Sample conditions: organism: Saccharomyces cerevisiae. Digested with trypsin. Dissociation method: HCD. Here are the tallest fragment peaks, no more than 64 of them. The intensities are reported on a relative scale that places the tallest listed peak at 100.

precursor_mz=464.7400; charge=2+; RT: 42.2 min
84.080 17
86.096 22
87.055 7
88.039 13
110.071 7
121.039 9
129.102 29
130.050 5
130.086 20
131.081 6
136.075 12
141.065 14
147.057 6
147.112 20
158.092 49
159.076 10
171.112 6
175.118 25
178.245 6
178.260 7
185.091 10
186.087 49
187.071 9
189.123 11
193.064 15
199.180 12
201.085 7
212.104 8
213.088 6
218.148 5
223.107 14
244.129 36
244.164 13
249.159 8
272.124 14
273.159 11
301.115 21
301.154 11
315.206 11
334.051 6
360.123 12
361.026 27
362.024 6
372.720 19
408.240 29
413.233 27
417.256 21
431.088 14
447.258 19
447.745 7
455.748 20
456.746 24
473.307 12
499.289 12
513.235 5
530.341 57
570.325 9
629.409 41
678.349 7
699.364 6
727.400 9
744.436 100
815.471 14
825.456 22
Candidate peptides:
1. ASAEAPSAPK [0.90]
Cleavages seen: 6 of 9
Measured neutral mass: 927.465 Da
Order not shown by the fragments: A1-S2, P6-A8
Explained peaks:
y1: 147.112
y2: 244.164
y5: 499.289
y6: 570.325
y7: 699.364
b2: 159.076
y1-H2O: 129.102
y1-NH3: 130.086
b2-H2O: 141.065
b3-H2O: 212.104
a2: 131.081
K-NH3 immonium: 84.080
Apparently also in the isolation window: NADVLNKR (2+, m/z 465.26): y1 175.118, b2 186.087, b3 301.115, y3 417.256, y4 530.341, y5 629.409, y6 744.436, y7 815.471